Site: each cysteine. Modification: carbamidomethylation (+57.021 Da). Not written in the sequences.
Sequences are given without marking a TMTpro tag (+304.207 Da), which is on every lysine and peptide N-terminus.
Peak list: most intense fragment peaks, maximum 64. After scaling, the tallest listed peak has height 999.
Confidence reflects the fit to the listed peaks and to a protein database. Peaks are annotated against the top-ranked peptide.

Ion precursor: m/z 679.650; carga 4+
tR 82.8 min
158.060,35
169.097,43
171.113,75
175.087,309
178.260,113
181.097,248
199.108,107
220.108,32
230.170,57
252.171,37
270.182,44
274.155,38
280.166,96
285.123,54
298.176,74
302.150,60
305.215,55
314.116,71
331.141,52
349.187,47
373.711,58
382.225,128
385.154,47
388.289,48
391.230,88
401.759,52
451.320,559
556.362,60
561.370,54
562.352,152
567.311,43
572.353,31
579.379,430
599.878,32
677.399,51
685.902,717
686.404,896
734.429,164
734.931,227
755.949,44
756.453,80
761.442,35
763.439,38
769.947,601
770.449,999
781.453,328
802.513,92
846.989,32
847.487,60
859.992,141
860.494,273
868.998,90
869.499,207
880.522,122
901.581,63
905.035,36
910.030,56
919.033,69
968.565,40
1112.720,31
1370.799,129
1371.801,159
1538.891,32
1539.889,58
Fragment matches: 169.097 [int PA] | 171.113 [int PT-CO] | 181.097 [int PT-H2O] | 199.108 [int PT] | 274.155 [int VW(ox)-CO] | 280.166 [int PIS-H2O] | 298.176 [int PIS] | 302.150 [int VW(ox)] | 305.215 [intact tag] | 331.141 [int W(ox)Q] | 391.230 [y(3)²⁺] | 401.759 [b(4)²⁺] | 451.320 [y(1)] | 556.362 [b(7)²⁺] | 561.370 [y(2)-H2O] | 562.352 [y(2)-NH3] | 579.379 [y(2)] | 599.878 [b(8)²⁺] | 685.902 [b(10)²⁺] | 686.404 [b(10)²⁺ M+1] | 734.429 [b(11)²⁺] | 734.931 [b(11)²⁺ M+1] | 761.442 [b(12)-NH3²⁺] | 763.439 [y(3)-H2O] | 769.947 [b(12)²⁺] | 770.449 [b(12)²⁺ M+1] | 781.453 [y(3)] | 802.513 [b(4)] | 859.992 [b(14)-H2O²⁺] | 860.494 [b(14)-H2O²⁺ M+1] | 868.998 [b(14)²⁺] | 880.522 [y(4)] | 901.581 [b(5)] | 1370.799 [b(10)] | 1371.801 [b(10) M+1] | 1538.891 [b(12)] | 1539.889 [b(12) M+1]
Shortlist:
1) LRLDVPISGDPAPTVVW(ox)QK, fairly confident, 90%
PTMs: oxidation on W17
Formula: C112[13C]14H205N27[15N]4O34
Calculated monoisotopic mass: 2714.5616 Da
Share of listed intensity explained: 80%
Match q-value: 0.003
Taxon: Mus musculus
Precursor neutral mass: 2714.571 Da
Stretches of unproven order: L1-D4, P6-I7, G9-D10, P13-T14

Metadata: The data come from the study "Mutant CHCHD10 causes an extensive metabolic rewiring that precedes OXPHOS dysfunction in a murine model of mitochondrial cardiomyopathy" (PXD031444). Source organism: Mus musculus. Sample conditions: material: heart. The protease used was trypsin. Spectra from Orbitrap Fusion Lumos, fragmentation method HCD.